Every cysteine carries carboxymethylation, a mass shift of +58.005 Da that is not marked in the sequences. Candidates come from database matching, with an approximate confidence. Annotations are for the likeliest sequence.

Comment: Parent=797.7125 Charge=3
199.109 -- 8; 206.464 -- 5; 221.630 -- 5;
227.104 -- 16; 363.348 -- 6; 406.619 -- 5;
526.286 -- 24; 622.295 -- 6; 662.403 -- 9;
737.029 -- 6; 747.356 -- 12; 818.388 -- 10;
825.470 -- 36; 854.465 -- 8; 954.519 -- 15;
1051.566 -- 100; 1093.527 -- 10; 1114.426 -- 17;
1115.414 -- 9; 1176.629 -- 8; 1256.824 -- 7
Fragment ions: int PE-CO 199.109 | int PE 227.104 | y8++ 526.286 | b5 622.295 | y5 662.403 | y6 825.470 | y7 954.519 | y8 1051.566 | b9 1114.426
Hits:
1) VFIM(ox)DSCDELIPEYLNFIR (0.90)
PTMs: oxidation on M4; Monoisotopic mass: 2390.1174 Da; Share of listed intensity explained: 71%

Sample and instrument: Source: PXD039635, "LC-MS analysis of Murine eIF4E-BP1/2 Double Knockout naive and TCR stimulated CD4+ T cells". The specimen is from Mus musculus. Conditions of this sample: material: CD4+ T cells. Digestion protease: trypsin. Mass spectrometer used: Orbitrap Fusion.